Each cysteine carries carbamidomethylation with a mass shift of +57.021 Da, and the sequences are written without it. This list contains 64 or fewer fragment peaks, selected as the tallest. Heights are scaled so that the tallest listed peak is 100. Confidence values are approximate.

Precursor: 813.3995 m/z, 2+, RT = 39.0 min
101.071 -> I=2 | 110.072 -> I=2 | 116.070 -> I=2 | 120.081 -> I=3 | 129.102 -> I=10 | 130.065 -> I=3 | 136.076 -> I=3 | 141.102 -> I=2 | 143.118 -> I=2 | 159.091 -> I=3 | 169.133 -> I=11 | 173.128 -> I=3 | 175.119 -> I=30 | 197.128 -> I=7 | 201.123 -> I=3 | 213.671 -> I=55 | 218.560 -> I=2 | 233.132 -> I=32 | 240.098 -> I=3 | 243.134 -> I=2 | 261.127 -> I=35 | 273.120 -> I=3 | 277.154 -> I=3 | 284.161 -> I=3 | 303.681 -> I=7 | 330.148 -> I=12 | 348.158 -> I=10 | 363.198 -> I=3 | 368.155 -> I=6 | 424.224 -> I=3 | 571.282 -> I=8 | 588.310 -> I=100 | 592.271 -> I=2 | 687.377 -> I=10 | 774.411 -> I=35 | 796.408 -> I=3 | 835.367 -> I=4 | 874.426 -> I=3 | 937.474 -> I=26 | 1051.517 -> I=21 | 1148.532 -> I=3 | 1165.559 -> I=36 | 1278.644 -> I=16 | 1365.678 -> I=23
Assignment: M[Oxidation]LSLNNYSVPQSTR, probability 99%
Calculated monoisotopic mass: 1624.7879 Da | Error: -2.1 ppm
Peak labels:
175.119	y1
363.198	y3
588.310	y5
687.377	y6
774.411	y7
937.474	y8
1051.517	y9
1165.559	y10
1278.644	y11
1365.678	y12
261.127	b2
348.158	b3
571.282	y5-NH3
1148.532	y10-NH3
197.128	b2-CH4SO
284.161	b3-CH4SO
330.148	b3-H2O
835.367	b7-NH3
233.132	a2
173.128	int. LS-CO
201.123	int. LS
101.071	immonium Q
136.076	immonium Y

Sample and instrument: Experimental condition: material: SDS-PAGE gel band of immunoprecipitate; treatment: immunoprecipitation with monoclonal antibody; extract: antibody pull-down, in-gel digest. Digested with trypsin. Ions fragmented via HCD.